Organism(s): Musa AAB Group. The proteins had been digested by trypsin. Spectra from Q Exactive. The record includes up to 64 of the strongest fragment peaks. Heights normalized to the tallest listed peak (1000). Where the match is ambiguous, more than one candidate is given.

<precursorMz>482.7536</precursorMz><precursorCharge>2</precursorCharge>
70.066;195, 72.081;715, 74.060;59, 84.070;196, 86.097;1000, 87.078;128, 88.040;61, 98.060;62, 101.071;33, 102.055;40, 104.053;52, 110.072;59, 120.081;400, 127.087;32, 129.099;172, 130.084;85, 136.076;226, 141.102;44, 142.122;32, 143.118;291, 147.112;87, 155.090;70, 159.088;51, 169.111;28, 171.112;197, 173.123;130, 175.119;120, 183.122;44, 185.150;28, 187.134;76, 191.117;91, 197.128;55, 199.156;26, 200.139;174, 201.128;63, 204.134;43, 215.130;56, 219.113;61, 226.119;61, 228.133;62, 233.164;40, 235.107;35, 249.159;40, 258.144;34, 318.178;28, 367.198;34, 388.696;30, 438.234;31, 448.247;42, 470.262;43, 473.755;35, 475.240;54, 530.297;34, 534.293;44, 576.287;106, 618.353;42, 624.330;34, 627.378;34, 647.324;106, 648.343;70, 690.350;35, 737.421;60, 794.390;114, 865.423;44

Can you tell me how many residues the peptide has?
The peptide has 8 residues.

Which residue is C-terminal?
It is arginine (R).

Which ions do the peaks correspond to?
- 72.081: immonium V
- 74.060: immonium T
- 120.081: immonium F
- 143.118: a2
- 171.112: b2
- 175.119: y1
- 318.178: b3
- 388.696: y6-H2O²⁺
- 475.240: y3
- 576.287: y4
- 647.324: y5
- 794.390: y6
- 865.423: y7

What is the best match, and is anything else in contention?
* VAFATWNR [high]

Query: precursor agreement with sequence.
From the calculated m/z, 482.7536, an error of 0.0 ppm follows.

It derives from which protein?
(wild Malaysian banana) hypothetical protein (GSMUA_225130.1, A0A804KGQ9, Musa acuminata), residues 180 to 187 (other genes whose proteins hold it: 1).

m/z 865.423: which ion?
The peak at m/z 865.423 is y7: the last 7 residues (AFATWNR), charge 1+.